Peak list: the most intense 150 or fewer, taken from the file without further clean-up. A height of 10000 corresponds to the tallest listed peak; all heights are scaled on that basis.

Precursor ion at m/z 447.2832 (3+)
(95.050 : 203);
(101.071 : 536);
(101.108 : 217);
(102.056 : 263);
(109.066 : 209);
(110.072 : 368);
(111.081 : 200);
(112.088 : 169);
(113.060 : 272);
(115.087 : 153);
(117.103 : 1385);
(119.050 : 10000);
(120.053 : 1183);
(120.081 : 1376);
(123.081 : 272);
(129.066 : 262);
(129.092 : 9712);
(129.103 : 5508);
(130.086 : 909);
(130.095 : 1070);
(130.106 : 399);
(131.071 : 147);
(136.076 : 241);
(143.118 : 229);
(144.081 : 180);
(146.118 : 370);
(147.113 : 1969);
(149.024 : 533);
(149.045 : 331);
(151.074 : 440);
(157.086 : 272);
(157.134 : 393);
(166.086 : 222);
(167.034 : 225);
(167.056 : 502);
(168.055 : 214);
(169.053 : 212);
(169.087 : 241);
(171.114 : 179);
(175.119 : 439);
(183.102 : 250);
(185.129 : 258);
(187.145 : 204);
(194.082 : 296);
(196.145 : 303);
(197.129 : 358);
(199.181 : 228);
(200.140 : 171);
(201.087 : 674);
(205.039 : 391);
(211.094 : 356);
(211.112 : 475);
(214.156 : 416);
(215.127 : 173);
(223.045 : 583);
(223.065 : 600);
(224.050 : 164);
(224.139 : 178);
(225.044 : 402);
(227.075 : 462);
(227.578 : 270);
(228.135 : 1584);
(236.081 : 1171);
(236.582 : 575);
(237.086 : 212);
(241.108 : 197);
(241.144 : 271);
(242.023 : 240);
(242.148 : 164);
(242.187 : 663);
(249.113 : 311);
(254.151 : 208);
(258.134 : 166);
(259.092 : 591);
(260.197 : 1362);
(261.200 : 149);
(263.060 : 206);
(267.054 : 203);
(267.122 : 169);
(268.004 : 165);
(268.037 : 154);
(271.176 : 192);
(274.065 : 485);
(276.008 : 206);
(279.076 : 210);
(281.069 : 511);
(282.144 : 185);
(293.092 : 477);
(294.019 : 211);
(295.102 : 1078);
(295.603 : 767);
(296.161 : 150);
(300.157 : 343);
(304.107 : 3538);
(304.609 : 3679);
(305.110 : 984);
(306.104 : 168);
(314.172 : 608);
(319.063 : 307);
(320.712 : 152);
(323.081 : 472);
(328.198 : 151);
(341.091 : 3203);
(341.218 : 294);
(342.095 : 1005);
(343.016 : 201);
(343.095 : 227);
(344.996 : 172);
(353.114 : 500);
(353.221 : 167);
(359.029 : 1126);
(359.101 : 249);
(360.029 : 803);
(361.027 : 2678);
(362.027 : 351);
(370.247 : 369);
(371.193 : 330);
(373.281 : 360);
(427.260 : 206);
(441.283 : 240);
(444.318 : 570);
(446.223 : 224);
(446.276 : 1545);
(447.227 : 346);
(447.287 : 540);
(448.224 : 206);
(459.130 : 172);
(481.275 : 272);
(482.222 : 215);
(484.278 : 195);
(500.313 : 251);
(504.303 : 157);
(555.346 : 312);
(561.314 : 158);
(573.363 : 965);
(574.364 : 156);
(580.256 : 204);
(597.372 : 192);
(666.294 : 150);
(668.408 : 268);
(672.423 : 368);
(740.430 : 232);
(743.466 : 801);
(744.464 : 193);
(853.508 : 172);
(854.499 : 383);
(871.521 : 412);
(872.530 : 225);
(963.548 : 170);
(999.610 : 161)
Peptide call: VQIKQAVEALLK, 99%
Modifications: none; Chemical formula: C61H110N16O17; Precursor mass error: +3.2 ppm; Intensity explained: 21%; Backbone bonds with an ion: 10 of 11; Taxon: Nitrospira moscoviensis; Observed mass: 1338.828 Da
Peaks accounted for: 101.071 is imm(Q), 101.108 is imm(K), 102.056 is imm(E), 129.103 is y1-18, 130.086 is y1-17, 130.106 is y1-18 13C, 147.113 is y1, 187.145 is y3^2+, 200.140 is a2, 228.135 is b2, 242.187 is y2-18, 260.197 is y2, 261.200 is y2 13C, 341.218 is b3, 373.281 is y3, 427.260 is y8-18^2+, 441.283 is p-18^3+, 444.318 is y4, 484.278 is b9^2+, 500.313 is y9^2+, 555.346 is y5-18, 573.363 is y5, 574.364 is y5 13C, 597.372 is b5, 668.408 is b6, 672.423 is y6, 743.466 is y7, 744.464 is y7 13C, 853.508 is y8-18, 854.499 is y8-17, 871.521 is y8, 872.530 is y8 13C

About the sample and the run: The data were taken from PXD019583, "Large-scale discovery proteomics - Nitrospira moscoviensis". organism=Nitrospira moscoviensis. Experimental condition: strain: M-1; genome: NZ_CP011801.1; material: cells; medium: NOB mineral salts medium with nitrite; setting: membrane bioreactor, steady state; extract: membrane protein fraction (DDM solubilised). The digest was prepared with trypsin. Spectrometer: Q Exactive.